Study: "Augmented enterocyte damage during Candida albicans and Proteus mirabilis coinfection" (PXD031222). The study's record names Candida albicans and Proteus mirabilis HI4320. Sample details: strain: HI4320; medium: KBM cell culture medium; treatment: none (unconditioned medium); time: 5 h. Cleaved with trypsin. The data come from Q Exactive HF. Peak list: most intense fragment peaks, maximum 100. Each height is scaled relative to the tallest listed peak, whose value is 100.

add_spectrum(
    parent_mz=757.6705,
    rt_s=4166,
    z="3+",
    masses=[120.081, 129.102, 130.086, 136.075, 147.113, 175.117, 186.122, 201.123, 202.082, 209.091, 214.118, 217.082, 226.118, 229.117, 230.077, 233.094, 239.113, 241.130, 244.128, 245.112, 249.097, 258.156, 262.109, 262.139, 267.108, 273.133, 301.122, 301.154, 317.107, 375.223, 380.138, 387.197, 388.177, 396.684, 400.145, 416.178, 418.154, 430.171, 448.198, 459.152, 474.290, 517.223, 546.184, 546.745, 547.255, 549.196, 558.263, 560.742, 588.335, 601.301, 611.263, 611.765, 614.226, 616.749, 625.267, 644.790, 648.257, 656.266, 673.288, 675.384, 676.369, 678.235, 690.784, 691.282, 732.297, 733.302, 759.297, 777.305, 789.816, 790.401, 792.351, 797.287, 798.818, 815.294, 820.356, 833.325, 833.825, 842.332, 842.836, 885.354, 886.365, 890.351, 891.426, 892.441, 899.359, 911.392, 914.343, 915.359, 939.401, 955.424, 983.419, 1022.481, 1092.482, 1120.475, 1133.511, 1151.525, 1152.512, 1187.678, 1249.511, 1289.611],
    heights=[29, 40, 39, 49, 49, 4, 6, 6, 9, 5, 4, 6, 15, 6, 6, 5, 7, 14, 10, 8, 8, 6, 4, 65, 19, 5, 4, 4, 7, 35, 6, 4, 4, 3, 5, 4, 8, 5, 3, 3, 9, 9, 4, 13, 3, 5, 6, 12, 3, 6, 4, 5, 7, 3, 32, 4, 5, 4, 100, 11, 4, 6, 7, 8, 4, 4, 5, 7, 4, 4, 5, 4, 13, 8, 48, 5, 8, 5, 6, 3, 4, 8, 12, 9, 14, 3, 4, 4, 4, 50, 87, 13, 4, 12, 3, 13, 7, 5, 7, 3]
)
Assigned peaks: 120.08 F immonium | 129.10 y1-H2O+ | 130.09 y1-NH3+ | 136.08 Y immonium | 147.11 y1+ | 186.12 internal-NV-CO | 201.12 internal-LD-CO | 202.08 internal-SN | 214.12 internal-NV | 217.08 internal-TD | 229.12 internal-LD | 230.08 internal-ND | 233.09 internal-MT | 239.11 internal-HE-CO | 241.13 b2-NH3+ | 244.13 y2-H2O+ | 245.11 y2-NH3+ | 249.10 internal-HE-H2O | 258.16 b2+ | 262.14 y2+ | 267.11 internal-HE | 317.11 internal-DSN | 375.22 y3+ | 387.20 b3+ | 416.18 internal-DSNV | 418.15 internal-TDSN | 430.17 internal-YHE | 448.20 internal-FYH | 474.29 y4+ | 558.26 b5+ | 560.74 b9++ | 588.34 y5+ | 616.75 b10-NH3++ | 625.27 b10++ | 644.79 y11++ | 656.27 b6-NH3+ | 673.29 b6+ | 690.78 b11++ | 691.28 b11++ isotope | 732.30 b12-H2O++ | 789.82 b13-H2O++ | 790.40 y7+ | 798.82 b13++ | 820.36 b7+ | 833.33 b14-H2O++ | 833.83 b14-NH3++ | 842.33 b14++ | 842.84 b14++ isotope | 890.35 b15-H2O++ | 891.43 y8+ | 899.36 b15++ | 955.42 a8+ | 983.42 b8+ | 1022.48 y9+ | 1092.48 a9+ | 1120.48 b9+ | 1133.51 y10-H2O+ | 1151.53 y10+ | 1249.51 b10+
Peptide: TREGNDFYHEMTDSNVLDK [firm]
Elemental formula: C95H143N27O36S; Monoisotopic mass: 2269.9910 Da; Precursor neutral mass: 2269.990 Da; Order not shown by the fragments: T1-R2, G4-N5